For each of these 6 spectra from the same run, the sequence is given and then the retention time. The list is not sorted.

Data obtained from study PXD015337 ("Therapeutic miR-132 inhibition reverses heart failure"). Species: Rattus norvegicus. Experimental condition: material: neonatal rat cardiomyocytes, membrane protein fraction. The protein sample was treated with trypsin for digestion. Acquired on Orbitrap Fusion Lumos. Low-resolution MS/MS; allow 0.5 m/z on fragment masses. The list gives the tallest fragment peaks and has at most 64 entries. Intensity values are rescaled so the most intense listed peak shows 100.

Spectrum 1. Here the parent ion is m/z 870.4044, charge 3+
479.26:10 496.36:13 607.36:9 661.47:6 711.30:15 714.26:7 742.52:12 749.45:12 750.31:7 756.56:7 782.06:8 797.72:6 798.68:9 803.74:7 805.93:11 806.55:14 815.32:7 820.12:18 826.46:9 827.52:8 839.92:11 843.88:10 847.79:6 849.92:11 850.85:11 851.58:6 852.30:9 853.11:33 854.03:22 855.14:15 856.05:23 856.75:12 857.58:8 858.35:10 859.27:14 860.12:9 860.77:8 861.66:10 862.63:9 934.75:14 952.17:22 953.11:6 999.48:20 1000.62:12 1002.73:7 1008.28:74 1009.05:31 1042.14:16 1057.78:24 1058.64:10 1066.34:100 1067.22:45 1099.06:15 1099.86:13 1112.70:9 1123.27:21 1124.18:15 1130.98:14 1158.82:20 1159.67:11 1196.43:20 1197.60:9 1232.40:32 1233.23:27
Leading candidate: KFAMEPEEFDSDALQEFVMAFK
Conf.: 0.99
Also possible: none close
Matched peaks:
1066.34	y18++
1008.28	b17++
1232.40	b21++
1057.78	b18++ or y18-H2O++
1123.27	b19++ or y19-H2O++
1158.82	b20++ or y20-H2O++
999.48	y8
934.75	b16++
496.36	y4
742.52	y6
1000.62	y8 isotope
749.45	b13++
805.93	b14++
479.26	y4-NH3
607.36	b5
1112.70	y9
714.26	b12++
RT (min): 83.7

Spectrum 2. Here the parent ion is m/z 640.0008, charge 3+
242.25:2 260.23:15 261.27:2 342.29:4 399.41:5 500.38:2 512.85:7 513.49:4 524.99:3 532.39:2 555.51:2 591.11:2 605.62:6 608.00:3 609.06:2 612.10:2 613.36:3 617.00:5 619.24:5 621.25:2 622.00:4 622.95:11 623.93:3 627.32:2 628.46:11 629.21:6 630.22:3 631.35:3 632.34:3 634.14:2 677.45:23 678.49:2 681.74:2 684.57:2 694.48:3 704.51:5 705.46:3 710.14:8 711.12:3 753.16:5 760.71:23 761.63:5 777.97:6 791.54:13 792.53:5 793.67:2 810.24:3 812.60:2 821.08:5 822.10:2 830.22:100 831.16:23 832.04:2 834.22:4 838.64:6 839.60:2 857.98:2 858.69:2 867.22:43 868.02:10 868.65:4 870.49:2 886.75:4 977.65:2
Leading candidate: GKGGVTGSPEASVSGSKGDLK
Conf.: 0.99
Also possible: none close
Matched peaks:
830.22	b19++
867.22	y19++
760.71	y16++
260.23	y2
791.54	y8
710.14	y15++
838.64	y18++
704.51	y7
399.41	b5
792.53	y8 isotope
608.00	b14++
524.99	y11++
705.46	y7 isotope
977.65	y10
500.38	b6
870.49	b10
RT (min): 12.1

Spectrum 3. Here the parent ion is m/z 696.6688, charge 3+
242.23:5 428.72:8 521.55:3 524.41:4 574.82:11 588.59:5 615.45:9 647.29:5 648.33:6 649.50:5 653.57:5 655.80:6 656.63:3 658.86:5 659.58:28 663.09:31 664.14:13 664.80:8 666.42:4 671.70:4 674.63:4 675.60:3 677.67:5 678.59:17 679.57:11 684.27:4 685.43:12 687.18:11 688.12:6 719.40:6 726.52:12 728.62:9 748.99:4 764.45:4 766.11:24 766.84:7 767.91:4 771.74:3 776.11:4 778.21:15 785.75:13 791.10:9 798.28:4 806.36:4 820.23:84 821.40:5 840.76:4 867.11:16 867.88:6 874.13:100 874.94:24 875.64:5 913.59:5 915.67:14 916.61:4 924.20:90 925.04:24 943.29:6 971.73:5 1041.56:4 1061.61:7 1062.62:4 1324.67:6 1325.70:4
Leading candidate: LKNYNMPWGAGHNQC(cam)LGK
Conf.: 0.99
Also possible: none close
Matched peaks:
924.20	y16++
663.09	y12++
867.11	y15++
785.75	y14++
685.43	b12++
615.45	b5-H2O
728.62	y13++
428.72	y7++
719.40	y6
1324.67	y12
913.59	y8
242.23	b2
971.73	b17++
764.45	b6
806.36	b14++
1325.70	y12 isotope
1041.56	y10
RT (min): 30.0

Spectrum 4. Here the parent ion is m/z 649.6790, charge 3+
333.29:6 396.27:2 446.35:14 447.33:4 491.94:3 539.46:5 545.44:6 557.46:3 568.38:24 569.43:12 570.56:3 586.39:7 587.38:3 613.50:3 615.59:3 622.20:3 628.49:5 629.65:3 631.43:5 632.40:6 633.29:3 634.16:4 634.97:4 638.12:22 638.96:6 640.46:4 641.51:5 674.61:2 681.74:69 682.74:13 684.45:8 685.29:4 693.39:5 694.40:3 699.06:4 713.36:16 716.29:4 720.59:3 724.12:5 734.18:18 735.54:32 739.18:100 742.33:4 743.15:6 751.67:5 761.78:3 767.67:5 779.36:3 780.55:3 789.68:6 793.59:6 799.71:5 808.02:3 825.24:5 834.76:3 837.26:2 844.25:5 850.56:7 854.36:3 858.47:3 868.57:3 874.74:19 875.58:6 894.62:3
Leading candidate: QAVDGDPKEITFTVLASR
Conf.: 0.99
Also possible: none close
Matched peaks:
739.18	y13++
681.74	y12++
874.74	y16++
446.35	y4
586.39	b6
545.44	y5
333.29	y3
793.59	y7
628.49	y6-H2O
447.33	y4 isotope
894.62	y8
587.38	b6 isotope
629.65	y6-H2O isotope
396.27	b4-H2O
RT (min): 59.3

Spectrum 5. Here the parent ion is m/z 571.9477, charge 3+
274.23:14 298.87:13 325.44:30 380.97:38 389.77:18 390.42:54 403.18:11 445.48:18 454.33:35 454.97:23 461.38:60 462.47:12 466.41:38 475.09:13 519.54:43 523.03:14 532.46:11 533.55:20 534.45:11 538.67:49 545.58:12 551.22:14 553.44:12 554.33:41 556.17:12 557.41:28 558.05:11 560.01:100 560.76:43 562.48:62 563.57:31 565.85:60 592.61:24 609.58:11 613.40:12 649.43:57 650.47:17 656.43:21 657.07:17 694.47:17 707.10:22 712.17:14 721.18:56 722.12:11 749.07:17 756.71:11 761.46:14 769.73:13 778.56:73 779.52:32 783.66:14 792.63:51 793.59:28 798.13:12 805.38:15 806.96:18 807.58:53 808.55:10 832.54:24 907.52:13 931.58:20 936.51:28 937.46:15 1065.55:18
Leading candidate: TGDEKYIEESTASKR
Conf.: 0.99
Also possible: none close
Matched peaks:
778.56	y7 or y13++
562.48	y5
461.38	y4
649.43	y6
721.18	y12++
390.42	y3
538.67	y14+++
519.54	y13+++
454.33	y8++
563.57	y5 isotope
325.44	y6++
936.51	b8
592.61	y10++
656.43	y11++
533.55	b9++
1065.55	b9
806.96	y14++
650.47	y6 isotope
694.47	b6
937.46	b8 isotope
274.23	b3
907.52	y8
462.47	y4 isotope
403.18	b4
RT (min): 12.9

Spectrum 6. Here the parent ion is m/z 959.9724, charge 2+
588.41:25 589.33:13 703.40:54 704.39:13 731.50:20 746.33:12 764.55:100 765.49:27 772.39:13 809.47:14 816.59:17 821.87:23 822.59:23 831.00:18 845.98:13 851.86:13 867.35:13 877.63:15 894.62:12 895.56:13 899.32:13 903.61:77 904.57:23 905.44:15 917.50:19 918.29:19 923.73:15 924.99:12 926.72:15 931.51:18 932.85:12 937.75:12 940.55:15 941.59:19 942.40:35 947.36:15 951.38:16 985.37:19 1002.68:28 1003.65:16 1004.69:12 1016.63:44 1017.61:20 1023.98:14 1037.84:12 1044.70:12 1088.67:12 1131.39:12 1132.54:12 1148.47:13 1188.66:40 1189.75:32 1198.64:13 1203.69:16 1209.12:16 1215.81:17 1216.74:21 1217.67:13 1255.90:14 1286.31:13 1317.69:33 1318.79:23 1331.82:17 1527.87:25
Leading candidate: LYDPIEGEVSIDGQDIR
Conf.: 0.99
Also possible: none close
Matched peaks:
764.55	y14++
903.61	y8
703.40	y6
1016.63	b9
1188.66	y11
1317.69	y12
1189.75	y11 isotope
1002.68	y9
1527.87	y14
588.41	y5
1318.79	y12 isotope
904.57	y8 isotope
1216.74	b11
731.50	b6
1017.61	b9 isotope
917.50	b8
1331.82	b12
816.59	y7
1003.65	y9 isotope
1198.64	b11-H2O
704.39	y6 isotope
1217.67	b11 isotope
RT (min): 69.5